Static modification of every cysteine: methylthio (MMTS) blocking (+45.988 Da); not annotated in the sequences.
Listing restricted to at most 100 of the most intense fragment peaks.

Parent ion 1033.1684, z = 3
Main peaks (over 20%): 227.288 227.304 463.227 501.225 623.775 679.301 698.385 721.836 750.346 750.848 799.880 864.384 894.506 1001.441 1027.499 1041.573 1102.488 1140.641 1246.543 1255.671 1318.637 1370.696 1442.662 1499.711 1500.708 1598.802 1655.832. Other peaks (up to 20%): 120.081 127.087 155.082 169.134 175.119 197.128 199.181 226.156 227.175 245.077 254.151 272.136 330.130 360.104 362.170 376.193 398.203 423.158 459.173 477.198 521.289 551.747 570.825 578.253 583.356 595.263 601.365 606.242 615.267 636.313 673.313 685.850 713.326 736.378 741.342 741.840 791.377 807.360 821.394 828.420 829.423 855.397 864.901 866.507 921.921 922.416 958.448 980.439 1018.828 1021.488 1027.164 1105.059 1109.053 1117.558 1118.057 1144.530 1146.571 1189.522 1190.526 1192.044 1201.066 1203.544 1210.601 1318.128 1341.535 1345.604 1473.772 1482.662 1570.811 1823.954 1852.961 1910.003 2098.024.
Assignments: y1 = 175.119; y3 = 376.193; y4 = 463.227; y5 = 578.253; y6 = 679.301; y7 = 807.360; y8 = 864.384; y9 = 1001.441; y9^2 = 501.225; y10 = 1102.488; y10^2 = 551.747; y11 = 1189.522; y11^2 = 595.263; y12 = 1246.543; y12^2 = 623.775; y13 = 1345.604; y13^2 = 673.313; y14 = 1442.662; y14^2 = 721.836; y15^2 = 750.346; y16^2 = 799.880; y18^2 = 921.921; b2 = 227.175; b5 = 583.356; b6 = 698.385; b8 = 894.506; b9 = 1041.573; b9^2 = 521.289; b10 = 1140.641; b10^2 = 570.825; b11 = 1255.671; b12 = 1370.696; b12^2 = 685.850; b14 = 1598.802; b15 = 1655.832; b15^2 = 828.420; b21^2 = 1117.558; b25^2 = 1318.128; y2-17 = 272.136; y12-17^2 = 615.267; y14-17^2 = 713.326; y15-17 = 1482.662; y15-18^2 = 741.342; y15-17^2 = 741.840; y17-18^2 = 855.397; y23-17^2 = 1192.044; b21-17^2 = 1109.053; a2 = 199.181; a8 = 866.507; a14 = 1570.811; prec-18^3 = 1027.164; prec-17^3 = 1027.499; int(GP-28) = 127.087; int(GP) = 155.082; int(PV-28) = 169.134; int(PV) = 197.128; int(DE) = 245.077; int(VGP) = 254.151; int(VDD) = 330.130; int(DDE) = 360.104; int(FVD) = 362.170; int(VDDE) = 459.173; int(FVDD) = 477.198; imm. F = 120.081; y15^2 iso1 = 750.848; b21^2 iso1 = 1118.057; y11 iso1 = 1190.526
Suggested sequence: LLAERDPVFVDDEVGPVGSTHGQTDSSNR
Conf.: 99%
Chemical formula: C130H205N39O49
Precursor mass error: +2.8 ppm
Matched intensity: 76%
Taxon: Arabidopsis thaliana
Neutral mass: 3096.483 Da
Stretches of unproven order: A3-R5, P7-V8, S27-N28

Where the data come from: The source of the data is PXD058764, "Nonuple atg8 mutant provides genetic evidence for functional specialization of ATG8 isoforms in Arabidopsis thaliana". Sample organism: Arabidopsis thaliana. The peptides come from proteins digested with trypsin. Fragmentation was carried out by HCD, with Orbitrap Exploris 480 as the instrument.